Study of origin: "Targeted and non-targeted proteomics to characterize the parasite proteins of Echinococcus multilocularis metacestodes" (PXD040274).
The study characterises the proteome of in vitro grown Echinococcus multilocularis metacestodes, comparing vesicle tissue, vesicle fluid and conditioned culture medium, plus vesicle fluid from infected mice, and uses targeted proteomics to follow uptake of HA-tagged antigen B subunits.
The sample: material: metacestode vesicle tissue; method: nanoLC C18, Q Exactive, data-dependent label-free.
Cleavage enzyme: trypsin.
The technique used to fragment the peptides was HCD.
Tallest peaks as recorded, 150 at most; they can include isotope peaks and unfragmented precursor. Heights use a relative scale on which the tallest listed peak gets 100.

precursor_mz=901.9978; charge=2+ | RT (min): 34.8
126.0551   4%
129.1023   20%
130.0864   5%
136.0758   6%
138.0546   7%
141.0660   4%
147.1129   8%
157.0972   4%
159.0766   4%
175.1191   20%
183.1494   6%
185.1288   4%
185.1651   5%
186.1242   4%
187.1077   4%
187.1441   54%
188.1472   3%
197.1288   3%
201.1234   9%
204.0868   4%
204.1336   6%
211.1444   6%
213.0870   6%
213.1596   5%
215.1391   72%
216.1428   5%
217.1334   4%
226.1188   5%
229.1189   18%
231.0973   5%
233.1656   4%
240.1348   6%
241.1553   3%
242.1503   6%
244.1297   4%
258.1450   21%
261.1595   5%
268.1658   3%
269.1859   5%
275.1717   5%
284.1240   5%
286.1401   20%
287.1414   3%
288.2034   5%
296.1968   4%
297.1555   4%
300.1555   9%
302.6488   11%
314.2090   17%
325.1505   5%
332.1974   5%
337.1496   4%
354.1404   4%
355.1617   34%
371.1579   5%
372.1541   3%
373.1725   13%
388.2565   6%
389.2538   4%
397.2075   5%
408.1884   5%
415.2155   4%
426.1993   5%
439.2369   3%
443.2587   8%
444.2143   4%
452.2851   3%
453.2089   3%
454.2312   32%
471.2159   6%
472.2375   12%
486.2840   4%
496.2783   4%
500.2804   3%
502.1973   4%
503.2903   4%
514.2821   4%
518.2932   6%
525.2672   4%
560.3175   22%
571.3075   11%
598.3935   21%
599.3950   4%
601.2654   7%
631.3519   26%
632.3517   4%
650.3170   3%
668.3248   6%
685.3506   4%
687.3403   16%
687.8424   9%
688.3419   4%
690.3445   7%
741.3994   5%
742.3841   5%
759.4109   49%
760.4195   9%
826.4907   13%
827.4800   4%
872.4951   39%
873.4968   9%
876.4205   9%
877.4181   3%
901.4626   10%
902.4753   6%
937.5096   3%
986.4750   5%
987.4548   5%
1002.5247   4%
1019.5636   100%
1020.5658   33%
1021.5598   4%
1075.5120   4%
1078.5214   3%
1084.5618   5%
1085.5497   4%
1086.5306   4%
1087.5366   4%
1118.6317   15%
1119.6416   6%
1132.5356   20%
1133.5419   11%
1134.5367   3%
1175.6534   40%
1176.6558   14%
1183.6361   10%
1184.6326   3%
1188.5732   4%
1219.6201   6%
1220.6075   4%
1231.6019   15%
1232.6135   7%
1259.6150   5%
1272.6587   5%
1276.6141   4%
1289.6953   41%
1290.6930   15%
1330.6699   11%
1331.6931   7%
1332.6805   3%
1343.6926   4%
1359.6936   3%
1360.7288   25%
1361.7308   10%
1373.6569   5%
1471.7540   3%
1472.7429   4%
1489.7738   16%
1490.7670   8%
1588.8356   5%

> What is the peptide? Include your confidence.
TLVEANGVFIQAGSQIR
Estimated confidence: fairly high

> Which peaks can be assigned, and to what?
ion	m/z
y1	175.1191
y2	288.2034
y4	503.2903
y5	560.3175
y6	631.3519
y7	759.4109
y8	872.4951
y9	1019.5636
y10	1118.6317
y11	1175.6534
y12	1289.6953
y13	1360.7288
y14	1489.7738
y15	1588.8356
b2	215.1391
b3	314.2090
b5	514.2821
b7	685.3506
y7-18	741.3994
y7-17	742.3841
y12-17	1272.6587
y14-18	1471.7540
y14-17	1472.7429
b2-18	197.1288
b3-18	296.1968
b5-18	496.2783
b7-17	668.3248
a2	187.1441
internal GV-28	129.1023
internal GV	157.0972
internal LV-28	185.1651
internal VE-28	201.1234
internal LV	213.1596
internal VE	229.1189
internal FI-28	233.1656
internal IQ	242.1503
internal FI	261.1595
internal VEA	300.1555
internal EANG	372.1541
a2 M+1	188.1472
b2 M+1	216.1428
y6 M+1	632.3517
y7 M+1	760.4195
y8 M+1	873.4968
y9 M+1	1020.5658
y10 M+1	1119.6416
y11 M+1	1176.6558
y12 M+1	1290.6930
y13 M+1	1361.7308
y14 M+1	1490.7670

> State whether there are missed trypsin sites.
Missed cleavages: none.

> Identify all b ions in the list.
b2, b3, b5 and b7.